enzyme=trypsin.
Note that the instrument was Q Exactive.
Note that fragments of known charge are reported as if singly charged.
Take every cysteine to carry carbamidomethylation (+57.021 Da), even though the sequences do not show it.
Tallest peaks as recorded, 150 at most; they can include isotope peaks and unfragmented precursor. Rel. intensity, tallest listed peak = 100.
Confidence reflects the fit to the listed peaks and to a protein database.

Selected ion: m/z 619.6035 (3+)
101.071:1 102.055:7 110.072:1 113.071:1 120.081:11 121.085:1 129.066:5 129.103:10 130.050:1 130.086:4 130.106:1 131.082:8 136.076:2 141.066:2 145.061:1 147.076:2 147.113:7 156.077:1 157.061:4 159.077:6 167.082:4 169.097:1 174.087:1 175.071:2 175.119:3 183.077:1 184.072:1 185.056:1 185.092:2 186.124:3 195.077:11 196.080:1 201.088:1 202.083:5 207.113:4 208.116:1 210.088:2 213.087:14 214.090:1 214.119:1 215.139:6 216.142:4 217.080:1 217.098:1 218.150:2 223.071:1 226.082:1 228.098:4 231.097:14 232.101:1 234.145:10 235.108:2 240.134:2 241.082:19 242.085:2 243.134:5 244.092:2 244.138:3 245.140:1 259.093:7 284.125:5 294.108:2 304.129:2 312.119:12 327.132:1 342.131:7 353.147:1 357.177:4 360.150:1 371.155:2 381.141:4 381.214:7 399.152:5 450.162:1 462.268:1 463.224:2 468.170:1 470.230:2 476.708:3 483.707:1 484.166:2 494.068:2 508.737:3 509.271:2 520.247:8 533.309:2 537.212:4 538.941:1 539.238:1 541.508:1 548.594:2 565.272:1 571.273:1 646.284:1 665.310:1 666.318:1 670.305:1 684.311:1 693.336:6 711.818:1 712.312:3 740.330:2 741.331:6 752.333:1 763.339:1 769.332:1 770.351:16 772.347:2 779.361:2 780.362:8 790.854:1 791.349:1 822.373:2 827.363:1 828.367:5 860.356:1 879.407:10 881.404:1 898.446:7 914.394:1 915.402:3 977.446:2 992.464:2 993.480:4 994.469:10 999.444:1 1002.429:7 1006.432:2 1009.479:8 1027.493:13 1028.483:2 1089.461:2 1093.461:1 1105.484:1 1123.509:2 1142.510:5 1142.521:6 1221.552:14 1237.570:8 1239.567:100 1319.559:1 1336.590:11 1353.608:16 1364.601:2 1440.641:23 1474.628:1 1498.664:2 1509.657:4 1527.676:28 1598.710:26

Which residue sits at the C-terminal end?
Lysine [K].

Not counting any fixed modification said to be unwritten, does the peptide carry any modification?
Modifications to report: none.

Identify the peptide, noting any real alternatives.
EEASSNPDEKTCQFSK
Est. probability: 99%

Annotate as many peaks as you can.
Imm-Q at 101.071, a1 at 102.055, Imm-F at 120.081, Imm-F M+1 at 121.085, y1-H2O at 129.103, y1-NH3 at 130.086, y1-H2O M+1 at 130.106, int. AS-CO at 131.082, int. AS-H2O at 141.066, int. SS-CO at 147.076, y1 at 147.113, int. SS-H2O at 157.061, int. AS at 159.077, int. SN-CO at 174.087, int. SS at 175.071, int. EA-H2O at 183.077, int. SN-H2O at 184.072, int. PD-CO at 185.092, int. EA at 201.088, int. SN at 202.083, int. FS-CO at 207.113, int. FS-CO M+1 at 208.116, int. PD at 213.087, int. PD M+1 at 214.090, int. FS-H2O at 217.098, a2 at 231.097, a2 M+1 at 232.101, y2 at 234.145, int. FS at 235.108, b2-H2O at 241.082, b2-H2O M+1 at 242.085, b2 at 259.093, b3-H2O at 312.119, int. NPD at 327.132, int. PDE at 342.131, int. ASSN at 360.150, y3 at 381.214, b4-H2O at 399.152, y4 at 509.271, int. TCQF at 537.212, int. PDEKT at 571.273, y12-H2O 2+ at 711.818, y12-NH3 2+ at 712.312, y6-H2O at 752.333, y6 at 770.351, y14-H2O 2+ at 790.854, y14-NH3 2+ at 791.349, y7 at 898.446, y8-H2O at 1009.479, y8 at 1027.493, y9 at 1142.510, y10-H2O at 1221.552, y10 at 1239.567, y11-NH3 at 1336.590, y11 at 1353.608, y12 at 1440.641, y13-H2O at 1509.657, y13 at 1527.676, y14 at 1598.710

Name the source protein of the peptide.
60S ribosomal protein L5, putative (Tb09.244.2730, Q38CY8), residues 219 to 234.